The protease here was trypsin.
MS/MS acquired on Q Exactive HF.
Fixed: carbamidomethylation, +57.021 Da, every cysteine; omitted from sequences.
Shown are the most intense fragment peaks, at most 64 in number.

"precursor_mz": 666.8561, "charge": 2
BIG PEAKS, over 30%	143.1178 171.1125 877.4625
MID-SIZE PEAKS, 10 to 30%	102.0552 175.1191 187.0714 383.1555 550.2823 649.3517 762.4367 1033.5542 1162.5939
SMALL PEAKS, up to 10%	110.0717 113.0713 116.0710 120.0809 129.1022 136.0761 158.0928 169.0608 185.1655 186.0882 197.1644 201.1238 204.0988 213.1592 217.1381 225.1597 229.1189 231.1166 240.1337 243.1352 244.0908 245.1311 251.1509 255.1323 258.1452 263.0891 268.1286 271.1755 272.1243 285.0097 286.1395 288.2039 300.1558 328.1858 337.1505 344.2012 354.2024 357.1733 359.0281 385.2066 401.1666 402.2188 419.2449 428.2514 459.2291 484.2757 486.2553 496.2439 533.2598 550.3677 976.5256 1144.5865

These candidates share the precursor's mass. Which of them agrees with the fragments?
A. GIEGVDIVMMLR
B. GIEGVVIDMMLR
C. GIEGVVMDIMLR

Selected: A, GIEGVDIVMMLR.

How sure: 0.99
What each peak is:
ion	m/z
imm. E	102.0552
a2	143.1178
y1-17	158.0928
int(EG-18)	169.0608
b2	171.1125
y1	175.1191
int(IV-28)	185.1655
int(EG)	187.0714
int(DI-28)	201.1238
int(IV)	213.1592
int(ML-28)	217.1381
int(DI)	229.1189
int(VM)	231.1166
int(IE)	243.1352
int(ML)	245.1311
int(MM)	263.0891
int(EGV-18)	268.1286
y2-17	271.1755
int(GVD)	272.1243
int(EGV)	286.1395
y2	288.2039
b3	300.1558
int(VDI)	328.1858
int(IVM)	344.2012
b4	357.1733
int(GVDI)	385.2066
int(EGVD)	401.1666
y3-17	402.2188
y3	419.2449
int(DIVM)	459.2291
y4-17	533.2598
y4	550.2823
y5	649.3517
y6	762.4367
y7	877.4625
y8	976.5256
y9	1033.5542
y10-18	1144.5865
y10	1162.5939